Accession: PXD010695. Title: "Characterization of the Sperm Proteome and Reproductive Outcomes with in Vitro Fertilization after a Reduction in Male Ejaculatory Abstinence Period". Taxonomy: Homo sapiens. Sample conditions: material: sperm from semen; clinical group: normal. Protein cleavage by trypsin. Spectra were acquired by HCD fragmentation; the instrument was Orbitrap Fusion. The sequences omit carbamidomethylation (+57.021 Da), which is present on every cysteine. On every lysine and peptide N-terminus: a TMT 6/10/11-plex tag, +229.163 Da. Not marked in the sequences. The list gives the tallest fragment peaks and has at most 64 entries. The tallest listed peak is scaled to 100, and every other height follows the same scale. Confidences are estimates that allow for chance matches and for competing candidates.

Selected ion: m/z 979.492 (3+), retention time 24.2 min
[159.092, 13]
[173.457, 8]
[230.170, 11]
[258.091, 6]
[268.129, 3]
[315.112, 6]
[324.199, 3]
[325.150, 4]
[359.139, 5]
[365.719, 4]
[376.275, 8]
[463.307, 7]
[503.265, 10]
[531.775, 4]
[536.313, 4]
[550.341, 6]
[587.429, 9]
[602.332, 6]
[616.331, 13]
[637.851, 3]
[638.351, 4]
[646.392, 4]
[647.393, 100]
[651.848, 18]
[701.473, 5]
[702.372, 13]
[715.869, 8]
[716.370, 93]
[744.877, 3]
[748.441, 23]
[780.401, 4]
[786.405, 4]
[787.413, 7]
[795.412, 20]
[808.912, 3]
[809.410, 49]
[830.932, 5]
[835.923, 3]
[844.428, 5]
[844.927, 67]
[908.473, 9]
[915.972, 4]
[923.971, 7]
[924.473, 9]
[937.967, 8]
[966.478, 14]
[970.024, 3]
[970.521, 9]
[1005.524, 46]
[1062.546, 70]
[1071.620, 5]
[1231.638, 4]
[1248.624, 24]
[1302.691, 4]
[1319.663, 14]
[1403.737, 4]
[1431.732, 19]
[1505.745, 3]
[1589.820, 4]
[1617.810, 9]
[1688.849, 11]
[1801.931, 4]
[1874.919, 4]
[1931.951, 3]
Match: KGGPGSECAEWAWGPCTPSSK (99%)
Formula: C120[13C]12H201N30[15N]3O38S2
Calculated monoisotopic mass: 2935.4565 Da
Intensity explained: 83%
Bond coverage: 16 of 20
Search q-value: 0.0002
From protein: Midkine (MDK, P21741)
Measured neutral mass: 2935.454 Da
Order taken from the database: P4-E7
Identified fragments: 159.09 (imm(W)), 230.17 (whole tag), 258.09 (internal-PC), 315.11 (internal-GPC), 324.20 (y4²⁺), 359.14 (internal-PCT), 365.72 (y5-H2O²⁺), 376.28 (y1), 463.31 (y2), 503.27 (y7²⁺), 531.78 (y8²⁺), 536.31 (b7²⁺), 550.34 (y3), 587.43 (b1), 616.33 (b8²⁺), 647.39 (y4), 651.85 (b9²⁺), 701.47 (b3), 716.37 (b10²⁺), 748.44 (y5), 809.41 (b11²⁺), 835.92 (b12-H2O²⁺), 844.93 (b12²⁺), 908.47 (y6), 937.97 (b13²⁺), 966.48 (b14²⁺), 1005.52 (y7), 1062.55 (y8), 1071.62 (b7), 1248.62 (y9), 1302.69 (b9), 1319.66 (y10), 1403.74 (a10), 1431.73 (b10), 1505.75 (y11), 1589.82 (a11), 1617.81 (b11), 1688.85 (b12), 1874.92 (b13), 1931.95 (b14)